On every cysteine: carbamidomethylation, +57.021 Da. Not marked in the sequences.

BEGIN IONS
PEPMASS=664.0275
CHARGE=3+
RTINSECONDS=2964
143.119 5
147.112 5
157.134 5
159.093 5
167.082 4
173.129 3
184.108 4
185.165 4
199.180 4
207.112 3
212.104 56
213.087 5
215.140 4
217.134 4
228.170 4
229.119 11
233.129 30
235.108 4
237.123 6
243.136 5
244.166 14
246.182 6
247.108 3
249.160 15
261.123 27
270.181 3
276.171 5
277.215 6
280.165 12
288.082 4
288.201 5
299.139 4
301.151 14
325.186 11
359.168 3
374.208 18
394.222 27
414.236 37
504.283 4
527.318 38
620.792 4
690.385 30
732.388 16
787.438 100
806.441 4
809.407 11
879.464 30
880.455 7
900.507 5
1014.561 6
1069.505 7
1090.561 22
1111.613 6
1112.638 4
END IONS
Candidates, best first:
- FKLDLDFPNLPYLLD[Dehydrated]GK | 90%
Monoisotopic mass: 1989.0611 Da; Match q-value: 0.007; Source protein: Glutathione S-transferase Mu 3 (GSTM3, P21266); Protein positions: 55-71; Species: Homo sapiens; Neutral mass: 1989.061 Da; Residues whose order the peaks leave open: F1-K2, L3-D4, L5-D6, D15-G16
Peak annotations: y1 = 147.112, internal PN-CO = 184.108, internal PN = 212.104, internal LD = 229.119, internal PY-CO = 233.129, internal PY = 261.123, b2 = 276.171, y3 = 301.151, internal PNL = 325.186, internal LPY = 374.208, y7²⁺ = 394.222, y4 = 414.236, b4 = 504.283, y5 = 527.318, y6 = 690.385, b6 = 732.388, y7 = 787.438, b7 = 879.464, y8 = 900.507, y9 = 1014.561, b9 = 1090.561, y10 = 1111.613

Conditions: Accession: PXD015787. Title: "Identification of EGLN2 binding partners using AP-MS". The sample analysed here came from Homo sapiens. Peptides were generated by digestion with trypsin. Peptides were fragmented with HCD and the spectra were recorded on Q Exactive.